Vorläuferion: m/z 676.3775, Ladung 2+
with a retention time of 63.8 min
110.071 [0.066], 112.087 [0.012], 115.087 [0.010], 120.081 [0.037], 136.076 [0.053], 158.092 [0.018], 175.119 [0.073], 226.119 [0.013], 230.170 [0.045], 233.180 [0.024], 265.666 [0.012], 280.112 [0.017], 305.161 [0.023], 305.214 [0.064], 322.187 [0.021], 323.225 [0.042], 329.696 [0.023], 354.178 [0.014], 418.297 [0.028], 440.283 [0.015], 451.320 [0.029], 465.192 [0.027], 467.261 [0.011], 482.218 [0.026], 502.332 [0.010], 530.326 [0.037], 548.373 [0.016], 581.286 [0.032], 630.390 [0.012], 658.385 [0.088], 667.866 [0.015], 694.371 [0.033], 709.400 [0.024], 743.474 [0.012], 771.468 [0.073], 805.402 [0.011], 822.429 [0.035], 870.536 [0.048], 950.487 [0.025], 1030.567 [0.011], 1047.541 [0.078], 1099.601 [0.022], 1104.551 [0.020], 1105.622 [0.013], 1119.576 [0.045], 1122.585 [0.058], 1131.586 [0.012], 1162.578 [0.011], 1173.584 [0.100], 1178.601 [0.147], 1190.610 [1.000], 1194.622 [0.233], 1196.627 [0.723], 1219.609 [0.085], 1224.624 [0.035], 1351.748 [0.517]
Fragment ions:
y1: 175.119
y2: 322.187
y3: 482.218
y4: 581.286
y5: 694.371
y6: 822.429
y7: 950.487
b2: 530.326
b3: 658.385
b4: 771.468
b5: 870.536
b6: 1030.567
y1-NH3: 158.092
y2-NH3: 305.161
y3-NH3: 465.192
y6-NH3: 805.402
a2: 502.332
a3: 630.390
a4: 743.474
precursor-NH3^2+: 667.866
precursor: 1351.748
Imm-R-NH3: 112.087
Imm-F: 120.081
intact tag: 305.214
What it could be:
#1 [+304.2071]-PQQLVC[+57.0215]FR (99%)
Formula: C54[13C]7H99N15[15N]2O15S | Calculated monoisotopic mass: 1350.7403 Da | Mass error: +0.1 ppm | Protein: Dmx-like 2 (Dmxl2, F1M3W5) | Protein positions: 2815-2822 | Taxon: Rattus norvegicus

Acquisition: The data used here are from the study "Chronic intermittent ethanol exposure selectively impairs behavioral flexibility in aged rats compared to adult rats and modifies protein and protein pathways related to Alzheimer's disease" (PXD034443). The sample material stems from Rattus norvegicus. Experimental condition: material: hippocampus; time: young adult (8 weeks old at start); tmt mix: ethanol gavage and water gavage rats; fraction: 11. Enzyme: trypsin. What were the spectra measured on? Q Exactive HF.